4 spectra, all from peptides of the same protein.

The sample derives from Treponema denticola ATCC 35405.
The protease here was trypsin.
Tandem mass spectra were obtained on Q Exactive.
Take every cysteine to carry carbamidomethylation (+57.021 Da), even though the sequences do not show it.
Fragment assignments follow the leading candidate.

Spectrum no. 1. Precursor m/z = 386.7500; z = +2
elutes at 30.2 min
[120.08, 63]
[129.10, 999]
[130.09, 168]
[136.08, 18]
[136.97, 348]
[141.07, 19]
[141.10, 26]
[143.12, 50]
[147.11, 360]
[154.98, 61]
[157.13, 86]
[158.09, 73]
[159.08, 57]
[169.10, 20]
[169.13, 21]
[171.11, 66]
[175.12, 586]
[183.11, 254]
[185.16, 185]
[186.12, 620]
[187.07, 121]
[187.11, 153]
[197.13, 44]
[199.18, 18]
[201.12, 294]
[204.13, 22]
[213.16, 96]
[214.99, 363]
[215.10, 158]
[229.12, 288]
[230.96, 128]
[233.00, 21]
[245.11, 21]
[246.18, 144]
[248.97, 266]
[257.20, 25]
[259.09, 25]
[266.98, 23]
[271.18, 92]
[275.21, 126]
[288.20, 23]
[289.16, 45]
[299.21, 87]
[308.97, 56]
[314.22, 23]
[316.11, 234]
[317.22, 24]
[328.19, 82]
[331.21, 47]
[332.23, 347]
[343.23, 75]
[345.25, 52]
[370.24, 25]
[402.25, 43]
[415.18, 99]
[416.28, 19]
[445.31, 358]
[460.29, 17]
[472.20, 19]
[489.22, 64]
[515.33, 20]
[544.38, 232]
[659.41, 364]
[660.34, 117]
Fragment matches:
147.11	y1
275.21	y2
332.23	y3
445.31	y4
544.38	y5
659.41	y6
229.12	b2
328.19	b3
129.10	y1-H2O
130.09	y1-NH3
257.20	y2-H2O
314.22	y3-H2O
201.12	a2
299.21	int. LGK
Suggested sequence: LDVLGKK (99%)

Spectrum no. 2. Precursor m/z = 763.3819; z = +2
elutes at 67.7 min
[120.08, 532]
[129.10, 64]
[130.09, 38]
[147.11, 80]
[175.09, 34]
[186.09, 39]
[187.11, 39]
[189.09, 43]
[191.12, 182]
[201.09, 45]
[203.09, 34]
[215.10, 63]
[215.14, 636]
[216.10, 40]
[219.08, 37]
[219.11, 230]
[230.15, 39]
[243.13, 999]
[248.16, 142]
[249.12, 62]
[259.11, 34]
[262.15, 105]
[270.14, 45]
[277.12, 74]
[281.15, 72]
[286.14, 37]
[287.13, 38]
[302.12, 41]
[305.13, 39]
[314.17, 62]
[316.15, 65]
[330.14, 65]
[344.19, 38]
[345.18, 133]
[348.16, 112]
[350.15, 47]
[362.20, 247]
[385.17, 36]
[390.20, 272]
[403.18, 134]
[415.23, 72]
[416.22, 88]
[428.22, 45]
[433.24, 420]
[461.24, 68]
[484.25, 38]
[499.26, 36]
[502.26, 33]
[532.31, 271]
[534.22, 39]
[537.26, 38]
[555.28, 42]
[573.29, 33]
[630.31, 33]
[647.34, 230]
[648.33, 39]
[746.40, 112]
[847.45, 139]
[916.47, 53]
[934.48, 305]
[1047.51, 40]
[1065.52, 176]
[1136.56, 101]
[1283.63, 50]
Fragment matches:
147.11	y1
248.16	y2
362.20	y3
433.24	y4
532.31	y5
647.34	y6
746.40	y7
847.45	y8
934.48	y9
1065.52	y10
1136.56	y11
1283.63	y12
243.13	b2
390.20	b3
461.24	b4
129.10	y1-H2O
130.09	y1-NH3
230.15	y2-H2O
344.19	y3-H2O
345.18	y3-NH3
415.23	y4-H2O
416.22	y4-NH3
630.31	y6-NH3
916.47	y9-H2O
1047.51	y10-H2O
215.14	a2
175.09	int. AM-CO
186.09	int. AN
187.11	int. VD-CO
189.09	int. ST
191.12	int. FA-CO
203.09	int. AM
215.10	int. VD
216.10	int. NT
219.08	int. MS
219.11	int. FA
249.12	int. EF-CO
259.11	int. EF-H2O
277.12	int. EF
286.14	int. DVA
287.13	int. ANT
314.17	int. VDV
316.15	int. TVD
330.14	int. EFA-H2O
348.16	int. EFA
350.15	int. FAM
403.18	int. STVD
120.08	imm(F)
Suggested sequence: LEFAMSTVDVANTK (99%)

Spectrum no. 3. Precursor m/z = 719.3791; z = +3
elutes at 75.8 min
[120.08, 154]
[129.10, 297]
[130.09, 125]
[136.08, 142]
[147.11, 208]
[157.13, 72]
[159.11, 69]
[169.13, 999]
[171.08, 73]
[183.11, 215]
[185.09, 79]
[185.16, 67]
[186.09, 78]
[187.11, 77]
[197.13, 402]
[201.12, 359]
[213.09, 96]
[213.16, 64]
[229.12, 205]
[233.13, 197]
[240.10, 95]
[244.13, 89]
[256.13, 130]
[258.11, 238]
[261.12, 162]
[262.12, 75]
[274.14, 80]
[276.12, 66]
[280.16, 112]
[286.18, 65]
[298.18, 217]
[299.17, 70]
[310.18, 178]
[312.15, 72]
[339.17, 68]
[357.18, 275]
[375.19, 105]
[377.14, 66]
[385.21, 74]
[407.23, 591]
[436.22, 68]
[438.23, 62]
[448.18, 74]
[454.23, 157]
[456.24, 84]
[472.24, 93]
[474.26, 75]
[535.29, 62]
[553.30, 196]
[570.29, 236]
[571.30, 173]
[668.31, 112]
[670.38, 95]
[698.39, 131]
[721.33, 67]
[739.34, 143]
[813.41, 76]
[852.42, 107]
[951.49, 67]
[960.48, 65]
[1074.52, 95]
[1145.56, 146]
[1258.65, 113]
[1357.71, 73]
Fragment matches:
147.11	y1
310.18	y2
407.23	y3
570.29	y4
698.39	y5
813.41	y6
960.48	y7
1074.52	y8
1145.56	y9
1258.65	y10
1357.71	y11
229.12	b2
129.10	y1-H2O
130.09	y1-NH3
201.12	a2
298.18	a3
256.13	int. SSV-H2O
258.11	int. TSS-H2O
274.14	int. SSV
276.12	int. TSS
286.18	int. SVV
299.17	int. LAN
312.15	int. DPV
375.19	int. VTSS
377.14	int. NFD
385.21	int. PVTS
448.18	int. ANFD
472.24	int. PVTSS
571.30	int. PVTSSV
120.08	imm(F)
136.08	imm(Y)
Suggested sequence: IDPVTSSVVLANFDKYPYK (99%)

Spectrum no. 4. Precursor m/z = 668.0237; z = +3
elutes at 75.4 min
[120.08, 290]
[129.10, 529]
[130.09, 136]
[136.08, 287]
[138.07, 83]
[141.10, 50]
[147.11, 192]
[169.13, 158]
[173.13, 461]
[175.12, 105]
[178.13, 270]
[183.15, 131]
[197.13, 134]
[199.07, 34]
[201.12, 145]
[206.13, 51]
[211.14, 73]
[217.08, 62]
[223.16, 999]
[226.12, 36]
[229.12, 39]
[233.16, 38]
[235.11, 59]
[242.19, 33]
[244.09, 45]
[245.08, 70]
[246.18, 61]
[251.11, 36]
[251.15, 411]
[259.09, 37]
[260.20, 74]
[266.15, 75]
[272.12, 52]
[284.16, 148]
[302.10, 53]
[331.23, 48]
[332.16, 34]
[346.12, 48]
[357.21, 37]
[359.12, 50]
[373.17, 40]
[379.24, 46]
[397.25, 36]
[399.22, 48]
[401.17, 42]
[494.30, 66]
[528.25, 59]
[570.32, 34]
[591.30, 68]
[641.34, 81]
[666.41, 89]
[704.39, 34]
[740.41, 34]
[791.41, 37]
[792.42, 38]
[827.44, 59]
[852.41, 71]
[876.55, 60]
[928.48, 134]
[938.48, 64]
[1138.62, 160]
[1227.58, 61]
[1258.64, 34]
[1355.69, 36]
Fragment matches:
147.11	y1
260.20	y2
331.23	y3
494.30	y4
852.41	y7
1227.58	y10
1355.69	y11
251.15	b2
928.48	b16(2+)
129.10	y1-H2O
130.09	y1-NH3
242.19	y2-H2O
379.24	b7-H2O(2+)
223.16	a2
169.13	int. PV-CO
173.13	int. SL-CO
183.15	int. IP-CO
197.13	int. PV
201.12	int. SL
211.14	int. IP
217.08	int. ED-CO
235.11	int. YA
244.09	int. NE
245.08	int. ED
266.15	int. PVS-H2O
284.16	int. PVS
357.21	int. LKD
359.12	int. NED
397.25	int. IPVS
120.08	imm(F)
136.08	imm(Y)
Suggested sequence: HIPVSLKDFINEDYAIK (99%)

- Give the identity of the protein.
  Lipoprotein, putative (TDE_1072, Q73NT0).

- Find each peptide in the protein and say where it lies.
  LDVLGKK (324-330), LEFAMSTVDVANTK (462-475), HIPVSLKDFINEDYAIK (690-706), IDPVTSSVVLANFDKYPYK (733-751).

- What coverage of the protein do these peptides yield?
  Out of 871 residues, 57; that is 7%.